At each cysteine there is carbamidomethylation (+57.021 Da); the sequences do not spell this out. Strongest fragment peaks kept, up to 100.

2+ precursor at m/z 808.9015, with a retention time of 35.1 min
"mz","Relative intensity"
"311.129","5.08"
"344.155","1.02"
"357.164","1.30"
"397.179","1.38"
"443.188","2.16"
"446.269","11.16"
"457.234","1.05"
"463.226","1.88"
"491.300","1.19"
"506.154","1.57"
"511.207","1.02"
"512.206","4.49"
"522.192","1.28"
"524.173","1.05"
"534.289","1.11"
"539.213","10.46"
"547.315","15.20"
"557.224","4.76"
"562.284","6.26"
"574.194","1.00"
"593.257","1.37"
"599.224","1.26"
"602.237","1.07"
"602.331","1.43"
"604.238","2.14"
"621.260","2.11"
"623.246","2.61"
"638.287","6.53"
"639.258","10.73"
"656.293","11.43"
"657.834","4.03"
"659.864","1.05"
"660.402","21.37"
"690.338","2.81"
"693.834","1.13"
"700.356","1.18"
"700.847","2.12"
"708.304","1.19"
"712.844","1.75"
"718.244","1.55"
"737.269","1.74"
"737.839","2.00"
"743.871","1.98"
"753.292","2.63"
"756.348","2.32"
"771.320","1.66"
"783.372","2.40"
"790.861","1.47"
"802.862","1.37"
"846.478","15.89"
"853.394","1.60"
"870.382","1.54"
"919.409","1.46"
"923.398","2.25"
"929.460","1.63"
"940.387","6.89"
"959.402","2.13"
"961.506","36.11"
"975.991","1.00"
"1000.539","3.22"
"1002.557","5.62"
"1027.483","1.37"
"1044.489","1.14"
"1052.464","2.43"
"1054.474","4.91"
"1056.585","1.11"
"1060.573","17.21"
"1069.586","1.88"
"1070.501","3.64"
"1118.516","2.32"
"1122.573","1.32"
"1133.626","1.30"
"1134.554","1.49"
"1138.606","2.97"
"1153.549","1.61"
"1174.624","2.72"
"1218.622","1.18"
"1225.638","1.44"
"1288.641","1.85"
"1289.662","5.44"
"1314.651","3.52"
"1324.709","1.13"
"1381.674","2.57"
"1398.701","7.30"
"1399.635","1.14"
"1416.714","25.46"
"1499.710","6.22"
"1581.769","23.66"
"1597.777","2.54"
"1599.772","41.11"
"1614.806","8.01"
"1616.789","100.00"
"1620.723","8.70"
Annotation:
| m/z | ion |
|---|---|
| 311.13 | b3-18 |
| 443.19 | b4 |
| 446.27 | y4 |
| 539.21 | b5-18 |
| 547.32 | y5 |
| 557.22 | b5 |
| 638.29 | b6-18 |
| 639.26 | b6-17 |
| 656.29 | b6 |
| 660.40 | y6 |
| 700.36 | y12-17^2 |
| 771.32 | b7 |
| 846.48 | y7 |
| 940.39 | b8-17 |
| 961.51 | y8 |
| 1052.46 | b9-18 |
| 1060.57 | y9 |
| 1070.50 | b9 |
| 1174.62 | y10 |
| 1288.64 | y11 |
| 1398.70 | y12-18 |
| 1416.71 | y12 |
| 1616.79 | prec |
Putative peptide: EAQNNVDWLTSLAR (99%)
Formula: C69H109N21O24 | Calculated monoisotopic mass: 1615.7954 Da | Matched intensity: 60% | Bonds covered: 9 of 13 | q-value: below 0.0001 | From protein: Cytoskeleton assembly control protein (PDIGIT_LOCUS8702, A0A9W4UFQ7) | Organism: Periconia digitata | Observed mass: 1615.788 Da | Order taken from the database: E1-A2, S11-R14

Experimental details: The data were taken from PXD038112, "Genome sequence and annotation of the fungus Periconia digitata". The sample derives from Periconia digitata. Experimental condition: strain: Y3 (CNCM I-4278); material: mycelium. The peptides result from digestion with trypsin. The instrument in this experiment was timsTOF Pro.